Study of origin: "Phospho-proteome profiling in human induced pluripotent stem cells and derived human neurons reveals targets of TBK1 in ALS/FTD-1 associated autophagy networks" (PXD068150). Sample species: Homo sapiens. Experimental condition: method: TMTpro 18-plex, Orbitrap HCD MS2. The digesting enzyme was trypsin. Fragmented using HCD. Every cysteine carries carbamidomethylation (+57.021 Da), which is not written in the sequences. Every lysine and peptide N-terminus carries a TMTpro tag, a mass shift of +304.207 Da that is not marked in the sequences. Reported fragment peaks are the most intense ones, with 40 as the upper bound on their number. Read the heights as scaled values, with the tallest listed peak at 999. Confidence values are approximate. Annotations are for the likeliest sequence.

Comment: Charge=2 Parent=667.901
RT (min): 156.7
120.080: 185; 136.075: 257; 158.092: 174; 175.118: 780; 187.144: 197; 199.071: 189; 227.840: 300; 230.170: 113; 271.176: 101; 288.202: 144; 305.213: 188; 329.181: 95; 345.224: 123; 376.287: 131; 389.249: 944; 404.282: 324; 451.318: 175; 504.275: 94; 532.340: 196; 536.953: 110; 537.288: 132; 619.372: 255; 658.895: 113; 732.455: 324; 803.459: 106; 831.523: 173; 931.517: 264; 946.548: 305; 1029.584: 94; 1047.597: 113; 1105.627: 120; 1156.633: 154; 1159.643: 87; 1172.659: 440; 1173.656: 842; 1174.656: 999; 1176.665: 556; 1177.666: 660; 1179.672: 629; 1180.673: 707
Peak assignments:
y1 +R	175.118
y2 +I	288.202
y3 +T	389.249
y4 +D	504.275
y7 +SLV	803.459
y8 +Q	931.517
b1 +V	404.282
b2 +Q	532.340
b3 +S	619.372
b4 +L	732.455
b5 +V	831.523
b6 +D	946.548
b7 +T	1047.597
y1-NH3	158.092
y2-NH3	271.176
b7-H2O	1029.584
a1	376.287
parent-H2O++	658.895
internal QSL	329.181
intact tag	305.213
Best match: VQSLVDTIR - almost certain, 99%
Elemental formula: C52[13C]7H104N14[15N]2O18
Calculated monoisotopic mass: 1333.7890 Da
Explained intensity: 41%
Bonds covered: 8 of 8
Protein match: Sulfiredoxin-1 (SRXN1, Q9BYN0)
Location: 62-70
Species: Homo sapiens
Neutral mass: 1333.787 Da
Stretches of unproven order: none